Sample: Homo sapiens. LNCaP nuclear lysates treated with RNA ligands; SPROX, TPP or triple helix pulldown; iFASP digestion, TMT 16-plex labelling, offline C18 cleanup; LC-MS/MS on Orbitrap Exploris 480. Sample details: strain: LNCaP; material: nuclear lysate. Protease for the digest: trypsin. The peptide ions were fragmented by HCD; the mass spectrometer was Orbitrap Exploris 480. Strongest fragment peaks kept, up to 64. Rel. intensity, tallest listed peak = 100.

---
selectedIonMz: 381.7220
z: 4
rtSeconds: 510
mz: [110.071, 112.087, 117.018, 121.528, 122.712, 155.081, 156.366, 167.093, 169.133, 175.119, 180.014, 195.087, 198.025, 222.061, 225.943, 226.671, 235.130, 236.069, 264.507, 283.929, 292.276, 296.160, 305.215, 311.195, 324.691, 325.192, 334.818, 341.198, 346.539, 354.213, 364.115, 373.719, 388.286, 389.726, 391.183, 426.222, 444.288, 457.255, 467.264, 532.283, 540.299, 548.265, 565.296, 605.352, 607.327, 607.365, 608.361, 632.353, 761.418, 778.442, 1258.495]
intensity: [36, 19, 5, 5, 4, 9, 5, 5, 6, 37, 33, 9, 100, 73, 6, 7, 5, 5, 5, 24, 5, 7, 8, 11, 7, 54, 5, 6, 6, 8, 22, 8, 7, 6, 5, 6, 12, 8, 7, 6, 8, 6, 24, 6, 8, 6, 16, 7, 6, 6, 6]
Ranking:
1. (+304.21)-RMGPPVGGHRR (confident)
Calculated monoisotopic mass: 1522.8588 Da | Share of listed intensity explained: 32% | Protein match: Heterogeneous nuclear ribonucleoprotein L (HNRNPL, P14866) | Protein positions: 344-354 | Taxon: Homo sapiens | Measured neutral mass: 1522.859 Da | Residues whose order the peaks leave open: M2-G3, V6-R10
Assigned peaks: 110.071 is H immonium, 112.087 is R-NH3 immonium, 175.119 is y1+, 305.215 is intact tag, 325.192 is b3++, 341.198 is y6++, 373.719 is b4++, 389.726 is y7++, 532.283 is y10++, 565.296 is y5-NH3+, 632.353 is b3-NH3+, 761.418 is y7-NH3+, 778.442 is y7+